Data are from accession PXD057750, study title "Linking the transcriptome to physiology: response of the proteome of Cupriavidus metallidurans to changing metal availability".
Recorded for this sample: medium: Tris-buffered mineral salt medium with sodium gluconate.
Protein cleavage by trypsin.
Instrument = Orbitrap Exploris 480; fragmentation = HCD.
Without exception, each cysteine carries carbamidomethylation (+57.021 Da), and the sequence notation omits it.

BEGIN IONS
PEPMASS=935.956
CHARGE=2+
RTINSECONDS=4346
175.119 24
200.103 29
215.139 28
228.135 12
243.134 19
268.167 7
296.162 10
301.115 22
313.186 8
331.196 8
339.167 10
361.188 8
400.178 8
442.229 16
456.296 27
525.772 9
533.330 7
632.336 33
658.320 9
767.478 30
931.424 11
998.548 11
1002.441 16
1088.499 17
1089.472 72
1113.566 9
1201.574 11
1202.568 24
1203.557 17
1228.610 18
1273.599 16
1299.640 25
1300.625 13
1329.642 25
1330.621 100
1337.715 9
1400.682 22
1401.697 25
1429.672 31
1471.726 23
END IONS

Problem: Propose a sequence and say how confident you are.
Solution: ADNVATADDCAPLTPALR - confident, 99%

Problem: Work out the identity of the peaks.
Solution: y7 767.478; y4 456.296; y12 1299.640; y13 M+1 1401.697; y1 175.119; y14 1471.726; b3 301.115; y13 1400.682; y11 1228.610; y9 998.548; y10 1113.566; b4 400.178

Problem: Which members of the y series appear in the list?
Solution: y1, y4, y7, y9, y10, y11, y12, y13 and y14.